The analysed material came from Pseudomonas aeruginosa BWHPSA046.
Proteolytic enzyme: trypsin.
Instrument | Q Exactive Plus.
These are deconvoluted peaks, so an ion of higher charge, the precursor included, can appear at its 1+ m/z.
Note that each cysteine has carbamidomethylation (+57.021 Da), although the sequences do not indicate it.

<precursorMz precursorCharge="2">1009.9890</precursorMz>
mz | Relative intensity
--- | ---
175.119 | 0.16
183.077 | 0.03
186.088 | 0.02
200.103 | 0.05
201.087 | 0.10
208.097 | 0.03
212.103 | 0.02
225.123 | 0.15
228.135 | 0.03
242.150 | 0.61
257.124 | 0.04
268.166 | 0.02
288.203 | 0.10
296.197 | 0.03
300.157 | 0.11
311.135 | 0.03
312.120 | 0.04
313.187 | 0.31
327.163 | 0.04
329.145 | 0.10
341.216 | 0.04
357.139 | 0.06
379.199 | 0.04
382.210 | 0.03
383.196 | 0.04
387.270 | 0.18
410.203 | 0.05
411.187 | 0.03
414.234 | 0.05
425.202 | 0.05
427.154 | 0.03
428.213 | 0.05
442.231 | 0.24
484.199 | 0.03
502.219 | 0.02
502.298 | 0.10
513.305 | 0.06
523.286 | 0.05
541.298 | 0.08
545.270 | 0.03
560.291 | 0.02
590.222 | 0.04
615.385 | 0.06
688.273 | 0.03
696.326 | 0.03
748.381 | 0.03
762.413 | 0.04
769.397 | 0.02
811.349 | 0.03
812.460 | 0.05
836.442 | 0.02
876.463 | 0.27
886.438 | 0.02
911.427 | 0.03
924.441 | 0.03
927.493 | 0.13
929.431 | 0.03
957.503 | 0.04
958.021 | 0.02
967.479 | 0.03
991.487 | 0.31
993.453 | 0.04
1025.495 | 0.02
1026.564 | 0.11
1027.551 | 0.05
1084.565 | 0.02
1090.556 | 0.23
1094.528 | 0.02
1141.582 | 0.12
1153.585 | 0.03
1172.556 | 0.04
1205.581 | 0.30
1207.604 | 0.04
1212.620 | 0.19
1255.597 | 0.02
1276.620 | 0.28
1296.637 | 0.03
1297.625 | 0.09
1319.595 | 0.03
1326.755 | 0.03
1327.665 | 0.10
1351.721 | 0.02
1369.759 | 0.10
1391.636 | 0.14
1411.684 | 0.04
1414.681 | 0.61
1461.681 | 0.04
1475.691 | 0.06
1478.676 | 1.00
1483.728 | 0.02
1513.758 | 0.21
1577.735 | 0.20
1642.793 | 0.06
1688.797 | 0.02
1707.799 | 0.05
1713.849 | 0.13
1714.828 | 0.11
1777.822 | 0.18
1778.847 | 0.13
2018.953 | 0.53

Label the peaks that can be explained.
[(1478.68, "y13"), (242.15, "b2"), (1414.68, "y13-CH4SO"), (2018.95, "p"), (991.49, "y8"), (313.19, "b3"), (1205.58, "y10"), (1276.62, "y11"), (876.46, "y7"), (442.23, "b4"), (1090.56, "y9"), (1513.76, "y14-CH4SO"), (1577.74, "y14"), (1212.62, "y11-CH4SO"), (387.27, "y3"), (1777.82, "y16"), (175.12, "y1"), (225.12, "b2-NH3"), (1391.64, "y12"), (1713.85, "y16-CH4SO"), (1778.85, "y16 iso1"), (927.49, "y8-CH4SO"), (1141.58, "y10-CH4SO"), (1714.83, "y16-CH4SO iso1"), (300.16, "int(AEV)"), (1026.56, "y9-CH4SO"), (201.09, "int(AE)"), (502.30, "y4"), (329.15, "int(QAE)"), (1327.67, "y12-CH4SO"), (288.20, "y2"), (541.30, "b5"), (615.39, "y5"), (1642.79, "y15-CH4SO"), (513.31, "a5"), (812.46, "y7-CH4SO"), (1027.55, "y9-CH4SO iso1"), (425.20, "b4-NH3"), (200.10, "int(QA)"), (428.21, "int(QAEV)"), (414.23, "a4"), (523.29, "b5-H2O"), (762.41, "y6"), (696.33, "y12²⁺"), (929.43, "b9"), (183.08, "int(AE-H2O)"), (311.14, "int(QAE-H2O)"), (1688.80, "y15-H2O")]

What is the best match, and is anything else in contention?
LQAEVSDADVDNM(ox)LDVLR
Conf.: high, 99%

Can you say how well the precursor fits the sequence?
By calculation the m/z is 1009.9886, which means an error of +0.4 ppm.

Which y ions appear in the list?
y1, y2, y3, y4, y5, y6, y7, y8, y9, y10, y11, y12, y13, y14 and y16.

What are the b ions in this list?
b2, b3, b4, b5 and b9.

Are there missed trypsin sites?
No missed cleavages.